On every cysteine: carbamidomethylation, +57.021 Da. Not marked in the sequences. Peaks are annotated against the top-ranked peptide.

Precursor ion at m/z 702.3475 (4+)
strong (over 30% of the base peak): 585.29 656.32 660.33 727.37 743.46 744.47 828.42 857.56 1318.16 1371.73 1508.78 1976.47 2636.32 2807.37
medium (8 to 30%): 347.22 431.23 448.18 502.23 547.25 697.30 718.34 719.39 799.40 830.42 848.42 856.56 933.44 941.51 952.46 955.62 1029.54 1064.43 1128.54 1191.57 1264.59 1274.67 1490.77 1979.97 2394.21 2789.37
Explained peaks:
585.29,y4
656.32,y5 +A
727.37,y6 +A
828.42,y7 +T
941.51,y8 +L
1274.67,y11 +SFV
1371.73,y12 +P
1508.78,y13 +H
2394.21,y21
1318.16,y24²⁺ +PGS
697.30,b7
718.34,b14²⁺
933.44,b18²⁺
660.33,b19³⁺ +L
1490.77,y13-H2O
431.23,internal PSFV
Putative peptide: GNPGSHFCGGTLIHPSFVLTAAHCLR
Match probability: 90%
Mods: only the fixed ones; Formula: C123H188N38O34S2; Calculated monoisotopic mass: 2805.3592 Da; Precursor mass error: +0.6 ppm; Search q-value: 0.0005; Protein match: Myeloblastin (PRTN3, P24158); Protein positions: 49-74; Taxon: Homo sapiens; Order taken from the database: G1-N2, P3-S5, H6-F7, C8-I13, S16-V18, H23-R26

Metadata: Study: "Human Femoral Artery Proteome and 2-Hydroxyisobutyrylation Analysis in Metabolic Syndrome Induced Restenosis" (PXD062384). Sample source (organism): Homo sapiens. Proteins were subjected to digestion with trypsin. Tandem mass spectra were obtained on timsTOF Pro. These are deconvoluted peaks, so an ion of higher charge, the precursor included, can appear at its 1+ m/z.